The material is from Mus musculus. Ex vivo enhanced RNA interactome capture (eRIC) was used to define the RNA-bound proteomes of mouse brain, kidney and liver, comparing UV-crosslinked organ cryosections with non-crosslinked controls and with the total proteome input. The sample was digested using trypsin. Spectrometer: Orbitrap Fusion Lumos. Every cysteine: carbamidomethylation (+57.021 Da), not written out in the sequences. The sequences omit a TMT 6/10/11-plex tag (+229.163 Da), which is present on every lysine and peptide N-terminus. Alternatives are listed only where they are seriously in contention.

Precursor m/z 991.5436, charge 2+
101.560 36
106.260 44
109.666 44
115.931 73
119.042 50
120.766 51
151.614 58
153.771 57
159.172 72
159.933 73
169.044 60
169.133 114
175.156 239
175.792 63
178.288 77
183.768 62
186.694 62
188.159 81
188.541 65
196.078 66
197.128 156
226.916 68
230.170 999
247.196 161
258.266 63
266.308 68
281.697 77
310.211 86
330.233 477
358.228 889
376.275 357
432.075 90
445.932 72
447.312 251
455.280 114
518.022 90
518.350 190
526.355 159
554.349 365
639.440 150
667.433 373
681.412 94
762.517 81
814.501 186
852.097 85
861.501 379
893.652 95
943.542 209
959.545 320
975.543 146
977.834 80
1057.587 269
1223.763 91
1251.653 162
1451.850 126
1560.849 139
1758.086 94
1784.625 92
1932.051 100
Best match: QPVIFENPM[Oxidation]YAAK 99%
Calculated monoisotopic mass: 1981.0749 Da
Precursor error: -1.1 ppm
Explained intensity: 68%
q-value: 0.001
Protein's organism: Mus musculus
Order not fixed by the main ion series: P8-M9
Assigned peaks: internal-PV-CO 169.133; internal-PV 197.128; tag ion 230.170; internal-PVI 310.211; a1 330.233; b1 358.228; y1 376.275; y2 447.312; b2 455.280; y3 518.350; a3 526.355; b3 554.349; a4 639.440; b4 667.433; y4 681.412; b5 814.501; y6-CH4SO 861.501; b6 943.542; p-CH4SO^2+ 959.545; y7-CH4SO 975.543; b7 1057.587; y9-CH4SO 1251.653